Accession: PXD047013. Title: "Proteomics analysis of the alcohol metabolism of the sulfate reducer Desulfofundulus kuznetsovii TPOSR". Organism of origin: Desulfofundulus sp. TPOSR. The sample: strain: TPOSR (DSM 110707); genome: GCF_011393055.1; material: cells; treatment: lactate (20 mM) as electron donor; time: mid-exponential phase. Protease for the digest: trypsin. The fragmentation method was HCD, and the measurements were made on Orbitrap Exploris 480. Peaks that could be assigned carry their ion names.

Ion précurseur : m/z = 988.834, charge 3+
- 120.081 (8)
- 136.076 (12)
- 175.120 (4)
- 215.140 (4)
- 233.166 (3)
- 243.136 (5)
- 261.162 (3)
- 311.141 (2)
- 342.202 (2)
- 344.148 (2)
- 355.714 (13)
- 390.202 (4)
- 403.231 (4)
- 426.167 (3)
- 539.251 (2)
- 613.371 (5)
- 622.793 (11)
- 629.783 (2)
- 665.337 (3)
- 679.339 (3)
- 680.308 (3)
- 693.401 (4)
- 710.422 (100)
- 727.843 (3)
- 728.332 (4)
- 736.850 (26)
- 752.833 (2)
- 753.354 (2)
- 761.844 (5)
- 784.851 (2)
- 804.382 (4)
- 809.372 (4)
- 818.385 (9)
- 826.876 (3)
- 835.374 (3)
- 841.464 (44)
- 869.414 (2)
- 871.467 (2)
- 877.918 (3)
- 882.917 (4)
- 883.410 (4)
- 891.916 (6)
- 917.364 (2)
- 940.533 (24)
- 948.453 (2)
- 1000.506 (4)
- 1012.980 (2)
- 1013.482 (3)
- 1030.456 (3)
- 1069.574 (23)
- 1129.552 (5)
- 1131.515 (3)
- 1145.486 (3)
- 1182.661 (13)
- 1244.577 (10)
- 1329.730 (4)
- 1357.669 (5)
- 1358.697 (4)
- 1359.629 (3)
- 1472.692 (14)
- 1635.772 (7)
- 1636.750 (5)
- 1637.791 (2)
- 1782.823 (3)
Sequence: unidentified